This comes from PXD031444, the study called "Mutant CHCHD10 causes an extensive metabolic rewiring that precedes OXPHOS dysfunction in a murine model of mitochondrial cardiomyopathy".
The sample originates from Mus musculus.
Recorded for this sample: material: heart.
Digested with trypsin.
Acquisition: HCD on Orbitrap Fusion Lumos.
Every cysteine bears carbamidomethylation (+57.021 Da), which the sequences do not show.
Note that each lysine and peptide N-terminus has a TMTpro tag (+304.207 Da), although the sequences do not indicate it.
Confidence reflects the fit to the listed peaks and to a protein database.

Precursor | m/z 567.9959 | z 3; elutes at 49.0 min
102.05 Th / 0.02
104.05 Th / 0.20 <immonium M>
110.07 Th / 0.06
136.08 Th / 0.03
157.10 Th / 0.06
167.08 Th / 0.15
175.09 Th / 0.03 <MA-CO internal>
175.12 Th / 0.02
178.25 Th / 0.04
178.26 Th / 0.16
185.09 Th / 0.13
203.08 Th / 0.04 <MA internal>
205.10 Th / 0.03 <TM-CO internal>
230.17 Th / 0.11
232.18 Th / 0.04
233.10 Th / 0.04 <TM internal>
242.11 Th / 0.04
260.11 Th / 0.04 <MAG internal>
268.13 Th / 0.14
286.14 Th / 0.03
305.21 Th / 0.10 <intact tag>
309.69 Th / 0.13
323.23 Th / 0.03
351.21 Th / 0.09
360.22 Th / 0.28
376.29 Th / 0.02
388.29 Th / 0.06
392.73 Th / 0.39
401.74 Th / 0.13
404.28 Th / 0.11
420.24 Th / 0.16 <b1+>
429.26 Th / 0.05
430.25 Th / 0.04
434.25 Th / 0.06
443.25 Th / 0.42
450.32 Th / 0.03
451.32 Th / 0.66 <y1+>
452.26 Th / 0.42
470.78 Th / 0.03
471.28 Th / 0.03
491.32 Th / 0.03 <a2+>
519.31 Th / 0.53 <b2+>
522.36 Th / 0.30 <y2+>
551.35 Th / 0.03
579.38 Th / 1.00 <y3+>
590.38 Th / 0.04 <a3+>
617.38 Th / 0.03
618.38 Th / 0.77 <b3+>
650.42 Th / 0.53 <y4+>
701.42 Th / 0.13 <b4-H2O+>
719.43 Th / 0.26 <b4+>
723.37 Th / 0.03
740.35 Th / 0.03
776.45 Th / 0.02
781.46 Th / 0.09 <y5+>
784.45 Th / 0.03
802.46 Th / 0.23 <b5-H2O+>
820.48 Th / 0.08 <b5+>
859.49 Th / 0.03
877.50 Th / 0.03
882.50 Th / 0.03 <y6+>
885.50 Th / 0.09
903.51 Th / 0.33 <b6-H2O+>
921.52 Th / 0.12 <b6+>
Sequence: DVVTTTMAGAK 99%
Modifications: only the fixed ones
Calculated mass: 1700.9628 Da
Precursor error: +1.8 ppm
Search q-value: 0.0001
From protein: Perilipin-2 (Plin2, P43883)
Residues the ladder does not order: none